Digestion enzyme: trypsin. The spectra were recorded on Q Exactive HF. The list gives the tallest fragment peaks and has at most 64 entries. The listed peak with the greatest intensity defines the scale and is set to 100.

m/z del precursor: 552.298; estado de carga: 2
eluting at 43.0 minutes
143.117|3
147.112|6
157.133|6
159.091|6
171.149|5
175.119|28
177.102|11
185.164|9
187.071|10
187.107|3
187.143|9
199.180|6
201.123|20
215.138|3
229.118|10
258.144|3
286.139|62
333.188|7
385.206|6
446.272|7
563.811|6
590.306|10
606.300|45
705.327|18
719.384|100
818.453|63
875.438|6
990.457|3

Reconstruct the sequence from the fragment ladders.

At charge 2+, a precursor m/z of 552.298 gives a neutral mass of 1102.581 Da.

y series (read from the C-terminus; start 19.018, water plus a proton):
y1 175.119: +156.101 = R
y3 333.188: +158.069 = tentatively A + S, or G + T, order unknown
y4 446.272: +113.084 = L/I
y5 606.300: +160.028 = C(+57.02)
y6 719.384: +113.084 = L/I
y7 818.453: +99.069 = V
From the final y ion to the whole peptide (MH+): 285.14 = tentatively E + R, or V + W, order unknown

b series | from N-terminus | start H+ (1.007):
b? 187.071: +186.064 = tentatively W, or A + D, or E + G, order unknown
b? 286.139: +99.068 = V
b? 385.206: +99.067 = V

These steps get as far as [186.064 Da]VVLC(+57.02)L[158.069 Da]R, leaving the gaps open. I and L are not distinguished.

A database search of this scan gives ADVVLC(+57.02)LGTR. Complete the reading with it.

186.064 Da is AD, whose residues add up to 186.064.
158.069 Da is GT, whose residues add up to 158.069.
The peptide's calculated mass is 1102.580 Da.

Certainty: very strong, 99%
Fragment annotation: y1 +R 175.12; y3 +GT 333.19; y4 +L 446.27; y5 +C(+57.02) 606.30; y6 +L 719.38; y7 +V 818.45; b2 +AD 187.07; b3 +V 286.14; b4 +V 385.21; a3 258.14